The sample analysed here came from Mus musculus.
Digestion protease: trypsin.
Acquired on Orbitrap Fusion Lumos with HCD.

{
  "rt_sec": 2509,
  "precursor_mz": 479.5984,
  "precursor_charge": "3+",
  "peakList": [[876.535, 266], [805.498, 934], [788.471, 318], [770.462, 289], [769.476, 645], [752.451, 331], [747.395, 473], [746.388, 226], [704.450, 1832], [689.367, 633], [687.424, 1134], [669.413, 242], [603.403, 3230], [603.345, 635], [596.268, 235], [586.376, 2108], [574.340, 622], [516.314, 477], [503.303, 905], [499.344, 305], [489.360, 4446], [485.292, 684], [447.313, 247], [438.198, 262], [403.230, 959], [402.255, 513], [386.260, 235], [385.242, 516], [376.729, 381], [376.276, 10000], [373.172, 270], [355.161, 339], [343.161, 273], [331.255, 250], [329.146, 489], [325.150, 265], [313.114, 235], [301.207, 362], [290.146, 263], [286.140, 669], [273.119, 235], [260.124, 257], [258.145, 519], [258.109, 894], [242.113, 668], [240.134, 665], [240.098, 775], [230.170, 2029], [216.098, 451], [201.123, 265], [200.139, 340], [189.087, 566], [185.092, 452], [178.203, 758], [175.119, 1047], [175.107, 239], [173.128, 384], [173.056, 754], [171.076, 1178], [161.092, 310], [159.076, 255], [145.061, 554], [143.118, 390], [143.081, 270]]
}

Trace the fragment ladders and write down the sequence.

With a charge of 3+, the precursor at m/z 479.5984 amounts to 1435.773 Da as a neutral molecule.

y ladder as read from the C-terminus, with water plus a proton (19.018) as the base:
y1 376.276: +357.258 = K(+229.16)
y2 489.360: +113.084 = L/I
y3 603.403: +114.043 = N
y4 704.450: +101.047 = T
y5 805.498: +101.048 = T
y6 876.535: +71.037 = A
Last y -> MH+ (whole peptide): 560.25 = a gap that this step does not resolve

b series, read from the N-terminus, beginning at a proton (1.007):
b2 173.056: +172.049 = possibly D + G
b3 286.140: +113.084 = L/I
b4 373.172: +87.032 = S

Joining the ladders at b 373.172 and y 876.535: 188.08 = possibly G + M, or S + T

That gives [gap 172.049]LS[gap 188.08]ATTNLK[+229.1629]; these steps do not settle the rest. Any L could be I.

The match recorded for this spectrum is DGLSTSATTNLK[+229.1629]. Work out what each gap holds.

- DG: calculated 172.048, observed 172.049
- TS: calculated 188.080, observed 188.08
Total: 1435.772 Da calculated, 1435.773 Da from the precursor.

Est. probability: 99%
Assignments: 145.061 [a2] | 159.076 [internal SA] | 161.092 [internal ST-CO] | 171.076 [internal ST-H2O] | 173.056 [b2] | 173.128 [internal LS-CO] | 189.087 [internal ST] | 201.123 [internal LS] | 216.098 [internal TN] | 230.170 [whole tag] | 242.113 [internal TSA-H2O] | 258.145 [a3] | 260.124 [internal TSA] | 286.140 [b3] | 355.161 [b4-H2O] | 373.172 [b4] | 376.276 [y1] | 489.360 [y2] | 586.376 [y3-NH3] | 603.403 [y3] | 687.424 [y4-NH3] | 704.450 [y4] | 788.471 [y5-NH3] | 805.498 [y5] | 876.535 [y6]